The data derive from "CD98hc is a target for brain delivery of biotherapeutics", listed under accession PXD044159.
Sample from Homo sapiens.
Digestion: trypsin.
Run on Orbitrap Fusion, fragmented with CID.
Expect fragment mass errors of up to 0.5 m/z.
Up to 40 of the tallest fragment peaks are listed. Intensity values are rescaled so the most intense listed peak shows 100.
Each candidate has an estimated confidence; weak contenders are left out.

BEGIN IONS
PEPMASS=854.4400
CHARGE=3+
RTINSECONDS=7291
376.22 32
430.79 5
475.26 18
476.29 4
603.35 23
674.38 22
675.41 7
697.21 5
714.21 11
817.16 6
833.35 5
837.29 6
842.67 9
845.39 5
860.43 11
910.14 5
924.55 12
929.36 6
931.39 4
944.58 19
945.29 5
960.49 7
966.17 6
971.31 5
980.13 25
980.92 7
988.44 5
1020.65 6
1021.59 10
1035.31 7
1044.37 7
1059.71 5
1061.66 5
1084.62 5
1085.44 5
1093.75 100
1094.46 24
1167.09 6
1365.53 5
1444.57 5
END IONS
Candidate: LSQNSLASQEEGSLGEAWAQVK(tmt)
Assignment confidence: near certain
Molecular formula: C107[13C]4H178N29[15N]O39
Calculated mass: 2560.2972 Da
Mass error: +0.4 ppm
Intensity explained: 68%
Bond coverage: 9 of 21
Protein match: Growth arrest-specific protein 7 (GAS7, O60861)
Residues: 258-279
Organism: Homo sapiens
Order not shown by the fragments: L1-A7, S8-Q9, E10-L14, G15-E16
Annotated peaks: 376.22: y1, 475.26: y2, 603.35: y3, 674.38: y4, 860.43: y5, 430.79: y5²⁺, 931.39: y6, 924.55: y15²⁺, 714.21: b7, 929.36: b9, 1444.57: b14, 944.58: b18²⁺, 980.13: b19²⁺, 1093.75: b21²⁺, 697.21: b7-NH3, 1084.62: b21-H2O²⁺, 476.29: y2+i, 675.41: y4+i